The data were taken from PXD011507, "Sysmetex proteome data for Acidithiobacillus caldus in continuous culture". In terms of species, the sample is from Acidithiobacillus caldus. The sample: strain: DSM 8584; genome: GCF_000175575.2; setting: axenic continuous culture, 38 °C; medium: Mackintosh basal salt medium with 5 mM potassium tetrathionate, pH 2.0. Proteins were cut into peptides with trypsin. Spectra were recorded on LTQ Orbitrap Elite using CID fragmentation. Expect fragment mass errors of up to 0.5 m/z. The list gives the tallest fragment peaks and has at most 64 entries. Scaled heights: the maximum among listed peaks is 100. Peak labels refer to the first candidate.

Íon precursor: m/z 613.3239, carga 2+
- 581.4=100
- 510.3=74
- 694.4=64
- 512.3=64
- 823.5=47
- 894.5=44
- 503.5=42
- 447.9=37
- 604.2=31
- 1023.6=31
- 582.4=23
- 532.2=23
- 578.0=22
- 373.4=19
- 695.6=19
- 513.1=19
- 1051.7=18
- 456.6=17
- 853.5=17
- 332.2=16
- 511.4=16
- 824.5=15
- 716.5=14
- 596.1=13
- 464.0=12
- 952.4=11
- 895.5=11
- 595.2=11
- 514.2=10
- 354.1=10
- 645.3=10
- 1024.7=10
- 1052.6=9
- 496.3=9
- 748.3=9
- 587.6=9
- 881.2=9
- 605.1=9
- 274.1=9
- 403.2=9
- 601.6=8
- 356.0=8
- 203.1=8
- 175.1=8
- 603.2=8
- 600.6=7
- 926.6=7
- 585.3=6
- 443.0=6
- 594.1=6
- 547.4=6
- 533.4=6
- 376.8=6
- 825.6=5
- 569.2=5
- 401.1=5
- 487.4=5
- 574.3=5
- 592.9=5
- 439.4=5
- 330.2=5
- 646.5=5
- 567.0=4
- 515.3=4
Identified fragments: y2 +VR at 274.1; y3 +V at 373.4; y4 +H at 510.3; y5 +A at 581.4; y6 +I at 694.4; y7 +E at 823.5; y8 +A at 894.5; y8++ at 447.9; y9 +E at 1023.6; y9++ at 512.3; y10++ +M at 578.0; b2 +AM at 203.1; b3 +E at 332.2; b4 +A at 403.2; b5 +E at 532.2; b6 +I at 645.3; b8 +AH at 853.5; b9 +V at 952.4; b10 +V at 1051.7; y9-H2O++ at 503.5; y1 or a2 at 175.1; precursor-H2O++ at 604.2; y4 iso1 at 511.4; y5 iso1 at 582.4; b6 iso1 at 646.5; y6 iso1 at 695.6; y7 iso1 at 824.5; y8 iso1 at 895.5; y9 iso1 at 1024.7; b10 iso1 at 1052.6
Candidate: AMEAEIAHVVR (confidence 0.99)
Mods: none | Molecular formula: C52H88N16O16S | Theoretical neutral mass: 1224.6285 Da | Error: +3.9 ppm | Intensity explained: 75% | Backbone bonds with an ion: 10 of 10 | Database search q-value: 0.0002 | Protein match: 5-methyltetrahydropteroyltriglutamate--homocysteine methyltransferase (metE, A0A1E7YXM6) | Residues: 489-499 | Protein's organism: Acidithiobacillus caldus | Residues whose order the peaks leave open: none